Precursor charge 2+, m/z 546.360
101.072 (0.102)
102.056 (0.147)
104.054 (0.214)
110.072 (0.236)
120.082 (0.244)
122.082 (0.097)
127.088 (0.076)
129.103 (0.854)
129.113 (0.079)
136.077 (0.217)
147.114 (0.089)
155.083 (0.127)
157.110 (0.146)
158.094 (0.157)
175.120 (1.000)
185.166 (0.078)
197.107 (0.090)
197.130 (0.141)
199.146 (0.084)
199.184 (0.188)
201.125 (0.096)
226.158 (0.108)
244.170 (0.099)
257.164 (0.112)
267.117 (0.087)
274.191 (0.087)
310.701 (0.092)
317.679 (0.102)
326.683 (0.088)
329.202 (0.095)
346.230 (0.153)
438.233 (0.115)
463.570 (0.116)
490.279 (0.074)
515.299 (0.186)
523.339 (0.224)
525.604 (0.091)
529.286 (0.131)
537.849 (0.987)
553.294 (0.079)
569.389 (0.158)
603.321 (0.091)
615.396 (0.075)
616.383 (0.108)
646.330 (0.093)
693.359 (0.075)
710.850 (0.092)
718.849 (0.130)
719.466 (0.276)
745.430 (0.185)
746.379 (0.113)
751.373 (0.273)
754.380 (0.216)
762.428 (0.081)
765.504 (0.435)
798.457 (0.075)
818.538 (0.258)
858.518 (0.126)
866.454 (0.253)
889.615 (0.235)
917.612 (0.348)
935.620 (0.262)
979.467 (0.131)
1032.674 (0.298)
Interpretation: RGIPVPVVVR, near certain
Modifications: none
Calculated mass: 1090.6975 Da
Explained intensity: 42%
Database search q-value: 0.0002
Protein match: Succinate--CoA ligase [ADP-forming] subunit beta (sucC, A0A8S0WFY4)
Protein positions: 325-334
Ions assigned:
175.120  y1
274.191  y2
569.389  y5
765.504  y7
935.620  y9
523.339  b5
310.701  b6 2+
719.466  b7
818.538  b8
917.612  b9
157.110  y1-H2O
158.094  y1-NH3
257.164  y2-NH3
197.107  b2-NH3
129.113  a1
889.615  a9
537.849  parent-NH3 2+

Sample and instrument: The sample under study is from Acididesulfobacillus acetoxydans. Experimental condition: strain: DSM 29876; material: cells; medium: anoxic basal medium with glycerol and yeast extract; time: mid-exponential phase; treatment: sulfate as electron acceptor (20 mM sulfate). Cleaved with trypsin. Data were collected with HCD fragmentation on Orbitrap Exploris 480.